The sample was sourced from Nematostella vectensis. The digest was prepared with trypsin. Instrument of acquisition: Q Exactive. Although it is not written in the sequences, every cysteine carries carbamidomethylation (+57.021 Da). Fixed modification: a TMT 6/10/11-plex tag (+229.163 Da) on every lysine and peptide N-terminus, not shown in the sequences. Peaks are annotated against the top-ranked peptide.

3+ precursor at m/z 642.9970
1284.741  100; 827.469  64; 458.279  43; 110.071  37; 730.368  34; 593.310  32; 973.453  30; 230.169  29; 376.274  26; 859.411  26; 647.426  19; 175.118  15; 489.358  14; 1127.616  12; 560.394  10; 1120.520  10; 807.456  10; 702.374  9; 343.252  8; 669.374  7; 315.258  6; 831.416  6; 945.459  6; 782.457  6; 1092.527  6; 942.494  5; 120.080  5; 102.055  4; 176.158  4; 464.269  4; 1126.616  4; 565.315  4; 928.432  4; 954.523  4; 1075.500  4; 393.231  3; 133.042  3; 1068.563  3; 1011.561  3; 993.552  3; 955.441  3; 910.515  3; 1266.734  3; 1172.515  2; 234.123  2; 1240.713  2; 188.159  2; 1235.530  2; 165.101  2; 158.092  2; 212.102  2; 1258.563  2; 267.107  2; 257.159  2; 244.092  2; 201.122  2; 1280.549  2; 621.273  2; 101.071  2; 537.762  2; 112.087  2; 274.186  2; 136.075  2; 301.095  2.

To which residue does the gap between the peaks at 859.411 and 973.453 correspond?
The observed gap, 114.042, agrees with the residue mass of asparagine (N), 114.043.

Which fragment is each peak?
y1 +K (376.274), y2 +I (489.358), y3 +A (560.394), y4 +S (647.426), y5 +C (807.456), y6 +F (954.523), y7 +N (1068.563), b1 +Y (393.231), b2 +A (464.269), b3 +E (593.310), b4 +H (730.368), b5 +E (859.411), b6 +N (973.453), b7 +F (1120.520), b8 +C (1280.549), b6-H2O (955.441), a3 (565.315), a4 (702.374), a5 (831.416), a6 (945.459), a7 (1092.527), int EN (244.092), int EH (267.107), immonium E (102.055), immonium H (110.071), immonium F (120.080), immonium C(cam) (133.042), immonium Y (136.075), whole tag (230.169)

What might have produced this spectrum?
YAEHENFCSAIK
Conf.: almost certain, 99%